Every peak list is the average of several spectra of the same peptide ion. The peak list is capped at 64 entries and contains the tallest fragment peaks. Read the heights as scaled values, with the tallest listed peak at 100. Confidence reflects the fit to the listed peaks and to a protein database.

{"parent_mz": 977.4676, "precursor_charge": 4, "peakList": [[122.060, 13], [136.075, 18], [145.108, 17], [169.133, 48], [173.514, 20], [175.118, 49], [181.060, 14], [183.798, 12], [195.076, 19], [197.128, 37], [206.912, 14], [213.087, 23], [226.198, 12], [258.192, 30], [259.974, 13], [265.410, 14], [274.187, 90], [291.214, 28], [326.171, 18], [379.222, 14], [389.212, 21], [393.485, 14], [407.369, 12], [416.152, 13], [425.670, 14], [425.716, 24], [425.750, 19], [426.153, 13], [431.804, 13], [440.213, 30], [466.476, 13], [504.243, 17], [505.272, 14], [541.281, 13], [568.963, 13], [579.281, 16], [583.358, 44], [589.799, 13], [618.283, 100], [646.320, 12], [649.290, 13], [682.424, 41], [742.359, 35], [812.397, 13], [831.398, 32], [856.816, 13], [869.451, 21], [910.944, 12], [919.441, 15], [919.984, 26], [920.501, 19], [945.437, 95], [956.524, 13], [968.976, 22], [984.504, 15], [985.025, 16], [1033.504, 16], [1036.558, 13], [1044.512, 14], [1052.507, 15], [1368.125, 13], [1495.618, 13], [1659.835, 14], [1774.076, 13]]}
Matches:
1. (+144.10)-IPDLVT(+79.97)DENEK(+144.10)TNVEETQPVENVNNVNDDVR, fairly confident, 85%
2. (+144.10)-IPDLVTDENEK(+144.10)T(+79.97)NVEETQPVENVNNVNDDVR, doubtful, 15%
Positional isomers that this scan does not fully resolve.
PTMs: an iTRAQ 4-plex tag on the N-terminus, phosphorylation on T6 and an iTRAQ 4-plex tag on K11; Chemical formula: C154[13C]6H261N44[15N]2O65P; Theoretical neutral mass: 3905.8411 Da
What each peak is, taking the likeliest candidate: y1 +R (175.118), y2 +V (274.187), y3 +D (389.212), y4 +D (504.243), y5 +N (618.283), y7 +NV (831.398), y8 +N (945.437), y9 +V (1044.512), y13++ (742.359), b1 +(+144.10)-I (258.192), b4 +PDL (583.358), b5 +V (682.424), b13++ (919.441), b14++ +V (968.976), b15++ +E (1033.504), b14-H3PO4++ (919.984), b15-H3PO4++ (984.504), PV-CO internal (169.133), PV internal (197.128), PD internal (213.087), PDL internal (326.171), PVEN internal (440.213), cleaved tag (145.108), b14-H3PO4++ M+1 (920.501)

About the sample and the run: The sample material stems from Plasmodium falciparum. Method used for fragmentation: HCD.